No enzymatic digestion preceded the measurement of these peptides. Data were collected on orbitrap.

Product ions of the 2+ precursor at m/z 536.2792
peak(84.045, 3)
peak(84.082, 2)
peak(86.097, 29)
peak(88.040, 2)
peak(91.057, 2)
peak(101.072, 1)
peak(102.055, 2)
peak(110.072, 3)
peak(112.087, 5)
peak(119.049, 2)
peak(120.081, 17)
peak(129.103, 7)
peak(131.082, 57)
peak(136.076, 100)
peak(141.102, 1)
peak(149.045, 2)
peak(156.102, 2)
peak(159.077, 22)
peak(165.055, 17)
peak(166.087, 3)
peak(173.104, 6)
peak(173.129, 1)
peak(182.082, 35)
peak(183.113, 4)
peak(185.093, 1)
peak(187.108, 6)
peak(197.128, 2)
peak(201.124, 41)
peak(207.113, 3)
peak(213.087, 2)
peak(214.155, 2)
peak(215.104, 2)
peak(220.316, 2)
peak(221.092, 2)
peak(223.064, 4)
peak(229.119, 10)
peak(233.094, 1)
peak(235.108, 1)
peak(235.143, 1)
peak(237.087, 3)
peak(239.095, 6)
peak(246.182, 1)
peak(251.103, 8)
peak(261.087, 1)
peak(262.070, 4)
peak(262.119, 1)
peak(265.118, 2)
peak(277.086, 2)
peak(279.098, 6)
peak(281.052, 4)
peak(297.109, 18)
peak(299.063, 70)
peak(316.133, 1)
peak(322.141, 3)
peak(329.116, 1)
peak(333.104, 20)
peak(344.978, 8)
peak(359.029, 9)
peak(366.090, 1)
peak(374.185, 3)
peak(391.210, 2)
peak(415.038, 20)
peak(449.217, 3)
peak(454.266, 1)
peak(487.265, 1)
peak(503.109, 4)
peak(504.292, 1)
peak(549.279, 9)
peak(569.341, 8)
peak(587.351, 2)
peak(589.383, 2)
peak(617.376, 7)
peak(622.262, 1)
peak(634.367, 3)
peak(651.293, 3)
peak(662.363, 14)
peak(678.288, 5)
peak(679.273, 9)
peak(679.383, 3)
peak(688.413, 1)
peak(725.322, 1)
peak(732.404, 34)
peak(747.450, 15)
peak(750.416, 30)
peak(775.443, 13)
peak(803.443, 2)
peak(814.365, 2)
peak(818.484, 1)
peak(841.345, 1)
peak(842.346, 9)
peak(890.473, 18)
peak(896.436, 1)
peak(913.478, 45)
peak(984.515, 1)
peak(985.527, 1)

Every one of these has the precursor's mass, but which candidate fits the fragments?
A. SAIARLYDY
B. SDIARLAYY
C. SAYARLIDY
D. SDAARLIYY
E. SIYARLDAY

The answer is C.

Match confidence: 99%
Marked peaks: L/I immonium at 86.10 | D immonium at 88.04 | R-NH3 immonium at 112.09 | a2 at 131.08 | Y immonium at 136.08 | b2 at 159.08 | y1 at 182.08 | int(ID-CO) at 201.12 | int(AY-CO) at 207.11 | int(ID) at 229.12 | int(AY) at 235.11 | y2-H2O at 279.10 | y2 at 297.11 | b3 at 322.14 | int(YAR) at 391.21 | int(YARL) at 504.29 | b5 at 549.28 | a6 at 634.37 | b6 at 662.36 | y5 at 679.38 | y6-H2O at 732.40 | a7 at 747.45 | y6 at 750.42 | b7 at 775.44 | b8 at 890.47 | y7 at 913.48 | y8 at 984.52 | y8 13C at 985.53